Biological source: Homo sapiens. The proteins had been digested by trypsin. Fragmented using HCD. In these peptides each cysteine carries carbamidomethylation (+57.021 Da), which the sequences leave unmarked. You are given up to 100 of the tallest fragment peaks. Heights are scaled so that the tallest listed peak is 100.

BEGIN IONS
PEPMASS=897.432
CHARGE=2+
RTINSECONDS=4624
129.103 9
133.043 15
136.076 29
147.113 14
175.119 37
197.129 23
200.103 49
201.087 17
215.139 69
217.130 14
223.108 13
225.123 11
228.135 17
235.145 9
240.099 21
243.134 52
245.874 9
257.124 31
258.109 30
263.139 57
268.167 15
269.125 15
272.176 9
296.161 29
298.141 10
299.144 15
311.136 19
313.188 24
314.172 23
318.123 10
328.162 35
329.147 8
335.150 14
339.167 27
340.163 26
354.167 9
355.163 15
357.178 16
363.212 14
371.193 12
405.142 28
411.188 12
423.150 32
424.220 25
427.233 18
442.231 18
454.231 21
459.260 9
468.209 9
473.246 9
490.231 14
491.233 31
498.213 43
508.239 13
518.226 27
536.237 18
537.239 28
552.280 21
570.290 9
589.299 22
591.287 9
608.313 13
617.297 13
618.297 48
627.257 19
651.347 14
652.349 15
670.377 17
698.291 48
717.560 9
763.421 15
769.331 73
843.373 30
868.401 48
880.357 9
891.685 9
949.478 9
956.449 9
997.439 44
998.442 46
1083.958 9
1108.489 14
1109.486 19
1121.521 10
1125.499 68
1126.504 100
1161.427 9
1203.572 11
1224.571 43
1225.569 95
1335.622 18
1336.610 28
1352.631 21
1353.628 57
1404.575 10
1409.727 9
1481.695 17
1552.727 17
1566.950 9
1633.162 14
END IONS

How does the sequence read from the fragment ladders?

A precursor at m/z 897.432 with charge 2+ means a neutral mass of 1792.849 Da.

Reading from the C-terminal end, the y series starts at water plus a proton (19.018):
y1 175.119: +156.101 = R
y2 335.150: +160.031 = C(+57.02)
y3 498.213: +163.063 = Y
y4 627.257: +129.044 = E
y5 698.291: +71.034 = A
y6 769.331: +71.040 = A
y7 868.401: +99.070 = V
y8 997.439: +129.038 = a mass that would fit E
y9 1125.499: +128.060 = Q
y10 1224.571: +99.072 = V
y11 1352.631: +128.060 = Q
From the last y ion to the whole peptide (MH+): 441.23 = a gap, left open

Reading the b ions from the N-terminus, with a proton (1.007) as the start:
b2 243.134: +242.127 = a gap that may be E + L/I, or K + N (this step gives no order)
b3 314.172: +71.038 = A
b4 442.231: +128.059 = Q
b5 570.290: +128.059 = Q

What the steps support is [242.127]AQQVQ[129.038]VAAEYCR; they leave the rest open.

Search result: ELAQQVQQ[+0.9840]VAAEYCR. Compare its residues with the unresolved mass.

242.127 = EL (calculated 242.127)
129.038 = Q[+0.9840] (calculated 129.043)
Its calculated mass is 1792.841 Da, and the precursor gives 1792.849.

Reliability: secure
Identified fragments:
mz,ion
175.12,y1 +R
335.15,y2 +C
498.21,y3 +Y
627.26,y4 +E
698.29,y5 +A
769.33,y6 +A
868.40,y7 +V
997.44,y8 +Q[+0.9840]
1125.50,y9 +Q
1224.57,y10 +V
1352.63,y11 +Q
243.13,b2 +EL
314.17,b3 +A
442.23,b4 +Q
570.29,b5 +Q
318.12,y2-NH3
225.12,b2-H2O
296.16,b3-H2O
424.22,b4-H2O
552.28,b5-H2O
651.35,b6-H2O
215.14,a2
313.19,int(LAQ)
328.16,int(AQQ)
357.18,int(VQQ[+0.9840])
371.19,int(Q[+0.9840]VAA)
427.23,int(AQQV)
133.04,Imm-C(cam)
136.08,Imm-Y
998.44,y8 iso1